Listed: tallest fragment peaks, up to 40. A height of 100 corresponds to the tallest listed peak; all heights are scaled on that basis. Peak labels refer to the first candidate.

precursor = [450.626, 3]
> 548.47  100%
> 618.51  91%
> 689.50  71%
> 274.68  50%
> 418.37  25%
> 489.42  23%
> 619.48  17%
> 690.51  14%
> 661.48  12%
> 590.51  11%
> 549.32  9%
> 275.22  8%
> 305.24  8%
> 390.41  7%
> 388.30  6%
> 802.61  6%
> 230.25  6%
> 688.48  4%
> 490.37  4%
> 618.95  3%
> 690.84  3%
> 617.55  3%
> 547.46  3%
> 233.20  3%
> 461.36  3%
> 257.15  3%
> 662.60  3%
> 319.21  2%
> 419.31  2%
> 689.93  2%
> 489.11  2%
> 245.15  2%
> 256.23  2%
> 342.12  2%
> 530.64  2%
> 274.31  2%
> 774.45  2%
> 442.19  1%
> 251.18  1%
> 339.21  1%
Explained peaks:
547.46 b_2
548.47 y_2
549.32 y_2+i
590.51 a_3
618.51 b_3
661.48 y_3
662.60 y_3+i
689.50 b_4
802.61 b_5
Peptide matches:
1. (tmtpro)-ELAALPK(tmtpro) (prob. 40%)
2. (tmtpro)-LAEALPK(tmtpro) (prob. 15%)
Measured neutral mass: 1348.856 Da

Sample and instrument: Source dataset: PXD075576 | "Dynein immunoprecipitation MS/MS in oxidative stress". Taxon: Homo sapiens. The sample was digested using trypsin. Instrument: Orbitrap Eclipse, HCD. Fragments were measured at unit resolution, so match them within 0.5 m/z.